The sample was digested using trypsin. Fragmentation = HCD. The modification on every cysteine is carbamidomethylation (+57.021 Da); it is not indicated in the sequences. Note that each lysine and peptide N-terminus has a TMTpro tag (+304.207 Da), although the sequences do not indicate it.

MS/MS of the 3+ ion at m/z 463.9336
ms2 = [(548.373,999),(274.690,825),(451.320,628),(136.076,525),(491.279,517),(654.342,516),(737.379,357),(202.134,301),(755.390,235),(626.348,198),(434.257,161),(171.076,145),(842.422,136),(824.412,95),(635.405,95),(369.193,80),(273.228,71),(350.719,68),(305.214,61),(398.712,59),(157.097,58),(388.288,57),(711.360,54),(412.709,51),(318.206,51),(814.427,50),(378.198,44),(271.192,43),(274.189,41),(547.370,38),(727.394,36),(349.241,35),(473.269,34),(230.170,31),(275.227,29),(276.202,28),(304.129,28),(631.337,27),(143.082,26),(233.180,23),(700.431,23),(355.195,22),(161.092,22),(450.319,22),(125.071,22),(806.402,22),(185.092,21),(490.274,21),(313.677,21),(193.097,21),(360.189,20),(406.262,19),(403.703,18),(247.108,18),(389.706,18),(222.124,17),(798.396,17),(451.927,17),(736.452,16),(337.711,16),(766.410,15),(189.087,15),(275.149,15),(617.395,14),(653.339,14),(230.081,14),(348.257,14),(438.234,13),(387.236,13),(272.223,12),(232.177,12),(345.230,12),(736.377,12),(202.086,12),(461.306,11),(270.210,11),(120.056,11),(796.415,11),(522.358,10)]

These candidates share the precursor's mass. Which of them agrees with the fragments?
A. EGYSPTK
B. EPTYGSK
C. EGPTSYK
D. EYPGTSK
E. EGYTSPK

E: EGYTSPK. Tally of matched b and y ions: 5 for A, 2 for B, 3 for C, 2 for D and 11 for E.

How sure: very strong, 99%
Peak assignments: 136.076 = imm(Y); 157.097 = internal-SP-CO; 161.092 = internal-TS-CO; 171.076 = internal-TS-H2O; 185.092 = internal-SP; 189.087 = internal-TS; 274.690 = y(2)++; 305.214 = cleaved tag; 318.206 = y(3)++; 406.262 = a(1); 434.257 = b(1); 451.320 = y(1); 473.269 = b(2)-H2O; 491.279 = b(2); 548.373 = y(2); 617.395 = y(3)-H2O; 626.348 = a(3); 635.405 = y(3); 654.342 = b(3); 727.394 = a(4); 736.452 = y(4); 737.379 = b(4)-H2O; 755.390 = b(4); 814.427 = a(5); 824.412 = b(5)-H2O; 842.422 = b(5)